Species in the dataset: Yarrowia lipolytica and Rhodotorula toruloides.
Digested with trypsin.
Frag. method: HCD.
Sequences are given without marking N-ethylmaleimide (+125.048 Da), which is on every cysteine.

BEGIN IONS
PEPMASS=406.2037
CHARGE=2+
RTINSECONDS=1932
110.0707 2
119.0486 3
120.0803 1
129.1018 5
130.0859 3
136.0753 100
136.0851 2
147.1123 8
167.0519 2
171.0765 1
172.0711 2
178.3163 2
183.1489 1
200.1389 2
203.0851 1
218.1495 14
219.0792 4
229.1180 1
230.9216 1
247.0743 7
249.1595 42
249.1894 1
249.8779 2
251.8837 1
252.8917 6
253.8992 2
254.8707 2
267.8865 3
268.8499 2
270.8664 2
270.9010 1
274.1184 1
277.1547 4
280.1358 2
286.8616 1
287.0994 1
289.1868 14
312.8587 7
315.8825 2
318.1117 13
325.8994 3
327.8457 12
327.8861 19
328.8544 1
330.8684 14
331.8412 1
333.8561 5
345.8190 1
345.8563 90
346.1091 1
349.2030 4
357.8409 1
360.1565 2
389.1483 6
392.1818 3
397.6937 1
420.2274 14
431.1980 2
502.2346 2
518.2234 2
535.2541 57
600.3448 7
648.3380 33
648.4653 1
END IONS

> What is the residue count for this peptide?
A total of 7 residues.

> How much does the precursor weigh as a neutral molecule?
The value is 810.393 Da, the product of (m/z − 1.00728) and 2.

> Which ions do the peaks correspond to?
129.1018 = y1-18, 130.0859 = y1-17, 136.0753 = immonium Y, 147.1123 = y1, 200.1389 = y2-18, 203.0851 = internal MA, 218.1495 = y2, 219.0792 = internal DM-28, 229.1180 = internal LD, 247.0743 = internal DM, 249.1595 = a2, 277.1547 = b2, 289.1868 = y3, 318.1117 = internal DMA, 360.1565 = internal LDM, 389.1483 = internal DMAA, 392.1818 = b3, 397.6937 = precursor-17^2+, 420.2274 = y4, 431.1980 = internal LDMA, 518.2234 = y5-17, 535.2541 = y5, 648.3380 = y6

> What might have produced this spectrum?
YLDMAAK
Confidence: near certain

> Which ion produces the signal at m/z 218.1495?
Assignment for m/z 218.1495: y2, i.e. the last 2 residues (AK), charge 1+.

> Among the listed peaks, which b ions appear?
b2 and b3.

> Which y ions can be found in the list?
y1, y2, y3, y4, y5 and y6.